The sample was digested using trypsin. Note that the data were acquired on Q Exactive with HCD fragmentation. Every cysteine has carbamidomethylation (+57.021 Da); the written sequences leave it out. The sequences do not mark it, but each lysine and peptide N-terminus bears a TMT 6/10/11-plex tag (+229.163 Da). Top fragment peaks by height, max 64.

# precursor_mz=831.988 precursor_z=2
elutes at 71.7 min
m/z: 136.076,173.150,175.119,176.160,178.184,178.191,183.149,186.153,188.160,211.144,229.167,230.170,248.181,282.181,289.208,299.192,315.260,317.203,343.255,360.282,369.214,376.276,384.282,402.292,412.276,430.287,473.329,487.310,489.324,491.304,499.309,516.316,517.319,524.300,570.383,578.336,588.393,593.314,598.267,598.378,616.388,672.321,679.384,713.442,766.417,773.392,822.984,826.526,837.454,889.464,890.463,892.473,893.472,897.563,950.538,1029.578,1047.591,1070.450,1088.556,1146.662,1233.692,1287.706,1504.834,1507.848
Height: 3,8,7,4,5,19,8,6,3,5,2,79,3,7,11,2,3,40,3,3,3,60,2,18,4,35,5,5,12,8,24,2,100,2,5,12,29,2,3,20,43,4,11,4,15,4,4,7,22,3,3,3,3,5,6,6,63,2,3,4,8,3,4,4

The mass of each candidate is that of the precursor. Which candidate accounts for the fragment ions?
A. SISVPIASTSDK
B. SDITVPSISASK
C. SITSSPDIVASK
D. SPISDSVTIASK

Answer: A
Per candidate, the matched b and y ions number 19 for A, 4 for B, 5 for C and 3 for D.

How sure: 99%
Ion assignments: {"int PI-CO": 183.149, "int PI": 211.144, "tag ion": 230.170, "int PIA": 282.181, "a1": 289.208, "b1": 317.203, "int PIAS": 369.214, "y1": 376.276, "a2": 402.292, "b2-H2O": 412.276, "b2": 430.287, "a3": 489.324, "y2": 491.304, "b3-H2O": 499.309, "b3": 517.319, "y8 2+": 524.300, "y3": 578.336, "a4": 588.393, "b4-H2O": 598.378, "b4": 616.388, "y4": 679.384, "b5": 713.442, "y5": 766.417, "precursor-H2O 2+": 822.984, "b6": 826.526, "y6": 837.454, "b7": 897.563, "y7": 950.538, "y8-H2O": 1029.578, "y8": 1047.591, "y9": 1146.662, "y10": 1233.692, "b11": 1287.706}